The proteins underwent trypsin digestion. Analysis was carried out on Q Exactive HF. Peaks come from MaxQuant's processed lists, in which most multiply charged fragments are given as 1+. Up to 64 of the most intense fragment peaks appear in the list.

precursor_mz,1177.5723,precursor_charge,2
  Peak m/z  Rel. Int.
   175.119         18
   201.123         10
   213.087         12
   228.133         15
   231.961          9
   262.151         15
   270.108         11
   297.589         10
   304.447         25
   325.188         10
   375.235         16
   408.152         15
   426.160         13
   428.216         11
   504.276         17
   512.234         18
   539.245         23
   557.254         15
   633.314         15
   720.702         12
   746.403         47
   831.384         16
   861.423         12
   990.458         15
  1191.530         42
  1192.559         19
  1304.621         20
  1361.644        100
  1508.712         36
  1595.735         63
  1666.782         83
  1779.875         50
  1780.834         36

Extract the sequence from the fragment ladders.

At charge 2+, a precursor m/z of 1177.5723 gives a neutral mass of 2353.130 Da.

From the C-terminus, the y series, with water plus one proton (19.018) as its origin:
y1 175.119: +156.101 = R
y2 262.151: +87.032 = S
y3 375.235: +113.084 = L/I
y4 504.276: +129.041 = E
y5 633.314: +129.038 = E
y6 746.403: +113.089 = L/I
y7 861.423: +115.020 = D
y8 990.458: +129.035 = E
y10 1191.530: +201.072 = a mass that would fit N + S
y11 1304.621: +113.091 = L/I
y12 1361.644: +57.023 = G
y13 1508.712: +147.068 = F
y14 1595.735: +87.023 = S
y15 1666.782: +71.047 = A
y16 1779.875: +113.093 = L/I
Between the last y ion and the whole peptide (MH+): 574.26 = a stretch of undetermined residues

So far the sequence reads {574.26}LASFGL{201.072}EDLEELSR, with masses in place of the unread parts. L is written for L/I.

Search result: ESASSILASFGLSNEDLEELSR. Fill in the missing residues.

574.26 = ESASSI (calculated 574.260)
201.072 = SN (calculated 201.075)
Peptide mass: 2353.129 Da (calculated).

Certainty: 99%
Assignments: 175.119: y1; 201.123: internal-SI; 262.151: y2; 270.108: b3-H2O; 375.235: y3; 504.276: y4; 557.254: b6-H2O; 633.314: y5; 746.403: y6; 861.423: y7; 990.458: y8; 1191.530: y10; 1304.621: y11; 1361.644: y12; 1508.712: y13; 1595.735: y14; 1666.782: y15; 1779.875: y16